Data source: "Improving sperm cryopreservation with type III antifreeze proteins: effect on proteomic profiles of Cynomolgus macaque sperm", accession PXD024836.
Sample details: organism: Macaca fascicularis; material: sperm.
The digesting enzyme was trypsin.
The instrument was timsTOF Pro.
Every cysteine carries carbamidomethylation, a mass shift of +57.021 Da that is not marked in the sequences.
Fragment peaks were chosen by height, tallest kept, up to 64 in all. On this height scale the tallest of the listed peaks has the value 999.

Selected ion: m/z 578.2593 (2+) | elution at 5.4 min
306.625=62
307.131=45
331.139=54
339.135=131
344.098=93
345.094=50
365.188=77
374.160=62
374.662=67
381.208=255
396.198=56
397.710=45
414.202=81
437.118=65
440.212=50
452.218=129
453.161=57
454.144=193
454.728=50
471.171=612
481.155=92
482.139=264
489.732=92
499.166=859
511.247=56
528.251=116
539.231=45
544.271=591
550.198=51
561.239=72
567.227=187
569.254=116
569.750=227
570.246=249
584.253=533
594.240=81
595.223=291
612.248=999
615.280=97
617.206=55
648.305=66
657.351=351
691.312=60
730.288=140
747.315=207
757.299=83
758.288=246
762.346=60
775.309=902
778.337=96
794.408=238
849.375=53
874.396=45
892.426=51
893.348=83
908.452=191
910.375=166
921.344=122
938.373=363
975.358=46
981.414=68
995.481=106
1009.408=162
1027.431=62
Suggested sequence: CSNHIYYAK 99%
Share of listed intensity explained: 82% | Cleavages seen: 8 of 8 | Measured neutral mass: 1154.504 Da | Residues whose order the peaks leave open: none
Annotation: 306.625 [b5++] | 339.135 [internal SNH] | 344.098 [b3-H2O] | 365.188 [internal NHI] | 381.208 [y3] | 397.710 [y6++] | 440.212 [internal IYY] | 452.218 [internal SNHI] | 454.728 [y7++] | 471.171 [a4] | 481.155 [b4-H2O] | 482.139 [b4-NH3] | 489.732 [y8-NH3++] | 499.166 [b4] | 511.247 [internal IYYA] | 528.251 [internal NHIY] | 544.271 [y4] | 569.254 [p-H2O++] | 569.750 [p-NH3++] | 570.246 [p-NH3++ isotope] | 584.253 [a5] | 594.240 [b5-H2O] | 595.223 [b5-NH3] | 612.248 [b5] | 657.351 [y5] | 747.315 [a6] | 757.299 [b6-H2O] | 758.288 [b6-NH3] | 775.309 [b6] | 794.408 [y6] | 908.452 [y7] | 910.375 [a7] | 921.344 [b7-NH3] | 938.373 [b7] | 981.414 [a8] | 995.481 [y8] | 1009.408 [b8]